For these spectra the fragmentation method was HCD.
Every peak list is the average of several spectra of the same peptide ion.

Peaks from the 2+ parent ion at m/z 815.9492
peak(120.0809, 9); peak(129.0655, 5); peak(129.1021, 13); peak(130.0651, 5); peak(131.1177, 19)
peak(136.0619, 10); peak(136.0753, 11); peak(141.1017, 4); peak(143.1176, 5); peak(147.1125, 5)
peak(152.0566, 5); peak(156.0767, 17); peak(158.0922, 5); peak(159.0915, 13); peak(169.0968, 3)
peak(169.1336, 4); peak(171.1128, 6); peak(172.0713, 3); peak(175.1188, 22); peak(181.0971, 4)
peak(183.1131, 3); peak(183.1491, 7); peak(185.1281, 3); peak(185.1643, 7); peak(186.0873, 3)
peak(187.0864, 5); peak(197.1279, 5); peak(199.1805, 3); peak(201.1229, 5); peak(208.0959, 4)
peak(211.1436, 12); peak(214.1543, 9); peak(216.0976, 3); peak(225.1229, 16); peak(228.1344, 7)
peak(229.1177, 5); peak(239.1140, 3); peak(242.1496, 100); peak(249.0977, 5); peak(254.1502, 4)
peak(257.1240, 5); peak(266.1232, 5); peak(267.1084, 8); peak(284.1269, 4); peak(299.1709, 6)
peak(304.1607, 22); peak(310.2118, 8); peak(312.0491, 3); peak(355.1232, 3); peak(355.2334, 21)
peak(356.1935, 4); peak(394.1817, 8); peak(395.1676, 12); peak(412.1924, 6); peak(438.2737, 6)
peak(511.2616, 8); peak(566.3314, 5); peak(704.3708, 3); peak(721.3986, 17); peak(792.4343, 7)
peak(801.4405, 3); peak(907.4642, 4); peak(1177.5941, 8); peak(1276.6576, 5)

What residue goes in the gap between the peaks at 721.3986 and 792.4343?
Here the gap is 71.0357, a match for alanine (A) with its residue mass of 71.0371.

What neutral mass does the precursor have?
1629.884 Da, which is the difference m/z − 1.00728 multiplied by 2.

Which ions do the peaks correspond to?
156.0767 (y1 +H) | 412.1924 (y3 +QQ) | 511.2616 (y4 +V) | 721.3986 (y6 +PL) | 792.4343 (y7 +A) | 907.4642 (y8 +D) | 1177.5941 (y12) | 1276.6576 (y13 +V) | 242.1496 (b2 +IQ) | 355.2334 (b3 +I) | 266.1232 (y2-H2O) | 267.1084 (y2-NH3) | 394.1817 (y3-H2O) | 395.1676 (y3-NH3) | 704.3708 (y6-NH3) | 225.1229 (b2-NH3) | 214.1543 (a2) | 141.1017 (internal AP-CO) | 169.0968 (internal AP) | 172.0713 (internal GGG) | 183.1491 (internal PL-CO) | 211.1436 (internal PL) | 228.1344 (internal VQ) | 257.1240 (internal QQ) | 284.1269 (internal DAP) | 310.2118 (internal PLV) | 356.1935 (internal VQQ) | 438.2737 (internal PLVQ) | 566.3314 (internal PLVQQ)

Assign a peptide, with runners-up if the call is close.
  IQIVGGGVDAPLVQQH: very high

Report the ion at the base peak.
At m/z 242.1496 the ion is b2, which denotes the first 2 residues (IQ), charge 1+.

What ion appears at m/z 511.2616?
The peak at m/z 511.2616 comes from y4, that is, the last 4 residues (VQQH), charge 1+.

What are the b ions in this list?
b2 and b3.

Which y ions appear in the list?
y1, y3, y4, y6, y7, y8, y12 and y13.